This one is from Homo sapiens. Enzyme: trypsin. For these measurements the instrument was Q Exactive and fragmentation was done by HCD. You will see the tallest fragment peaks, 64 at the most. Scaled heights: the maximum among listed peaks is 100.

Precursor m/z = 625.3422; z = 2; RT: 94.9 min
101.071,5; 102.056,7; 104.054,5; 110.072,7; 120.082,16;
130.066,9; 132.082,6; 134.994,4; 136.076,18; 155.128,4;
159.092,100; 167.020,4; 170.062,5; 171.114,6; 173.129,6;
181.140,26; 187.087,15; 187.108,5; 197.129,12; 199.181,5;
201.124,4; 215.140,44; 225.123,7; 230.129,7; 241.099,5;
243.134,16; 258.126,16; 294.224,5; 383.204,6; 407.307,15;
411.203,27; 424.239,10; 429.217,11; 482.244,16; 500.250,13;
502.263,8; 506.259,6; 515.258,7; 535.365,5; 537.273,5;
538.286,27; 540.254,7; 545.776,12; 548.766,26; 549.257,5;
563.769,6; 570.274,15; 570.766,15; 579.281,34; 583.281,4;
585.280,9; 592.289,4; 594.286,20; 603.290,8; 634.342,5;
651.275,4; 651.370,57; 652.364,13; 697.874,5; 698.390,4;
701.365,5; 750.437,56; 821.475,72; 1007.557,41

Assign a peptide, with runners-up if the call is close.
ELWAVLNGWR(+6.02) (confidence 99%)

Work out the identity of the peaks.
imm. W	159.092
y7	821.475
y5	651.370
y6	750.437
a2	215.140
y8	1007.557
b3-H2O	411.203
y4	538.286
y1	181.140
b4-H2O	482.244
b2	243.134
internal WA	258.126
b4	500.250
b3	429.217
y3	424.239
internal WA-CO	230.129
b2-H2O	225.123
a1	102.056
internal AV	171.114
y5-NH3	634.342